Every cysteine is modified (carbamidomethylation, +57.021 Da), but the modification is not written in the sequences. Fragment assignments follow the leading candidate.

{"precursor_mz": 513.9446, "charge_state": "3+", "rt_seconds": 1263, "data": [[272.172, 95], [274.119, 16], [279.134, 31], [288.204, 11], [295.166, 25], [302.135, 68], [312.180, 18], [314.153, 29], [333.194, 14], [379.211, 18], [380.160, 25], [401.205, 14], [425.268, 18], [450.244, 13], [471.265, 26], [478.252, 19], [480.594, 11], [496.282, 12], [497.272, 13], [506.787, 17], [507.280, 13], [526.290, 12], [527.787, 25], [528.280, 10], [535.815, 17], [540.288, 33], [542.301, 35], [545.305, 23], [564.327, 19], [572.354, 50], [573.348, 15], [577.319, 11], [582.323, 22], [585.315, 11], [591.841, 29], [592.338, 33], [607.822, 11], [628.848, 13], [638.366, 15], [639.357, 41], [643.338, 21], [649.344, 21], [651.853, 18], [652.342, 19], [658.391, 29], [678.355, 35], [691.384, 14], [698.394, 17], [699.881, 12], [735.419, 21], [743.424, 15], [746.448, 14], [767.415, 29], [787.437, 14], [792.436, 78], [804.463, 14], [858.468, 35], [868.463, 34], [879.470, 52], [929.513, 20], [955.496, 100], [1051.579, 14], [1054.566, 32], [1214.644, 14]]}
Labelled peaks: 312.180 y2 +HR, 425.268 y3 +I, 540.288 y4 +D, 639.357 y5 +V, 767.415 y6 +Q, 868.463 y7 +T, 955.496 y8 +S, 478.252 y8(2+), 1054.566 y9 +V, 527.787 y9(2+), 577.319 y10(2+) +V, 678.355 y12(2+) +SD, 302.135 SDV internal, 401.205 SDVV internal
Proposed sequence: ALSDVVSTQVDIHR
Probability: 0.99
Runners-up: none close
Calculated mass: 1538.8053 Da
Error: +4.3 ppm
Matched intensity: 30%
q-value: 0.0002
Protein match: tRNA N6-adenosine threonylcarbamoyltransferase (tsaD, Q1DAP3)
Protein positions: 24-37
Neutral mass: 1538.812 Da
Probable co-eluting peptide: FSGYGVQLR (2+, m/z 513.77): 288.204 y2, 572.354 y5, 735.419 y6, 792.436 y7, 879.470 y8

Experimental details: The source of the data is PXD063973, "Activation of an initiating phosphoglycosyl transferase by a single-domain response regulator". The analysed material came from Myxococcus xanthus DK 1622. Recorded for this sample: strain: DK1622 background; material: cells. Proteins were digested with trypsin. Mass spectrometer Orbitrap Exploris 480, fragmentation HCD.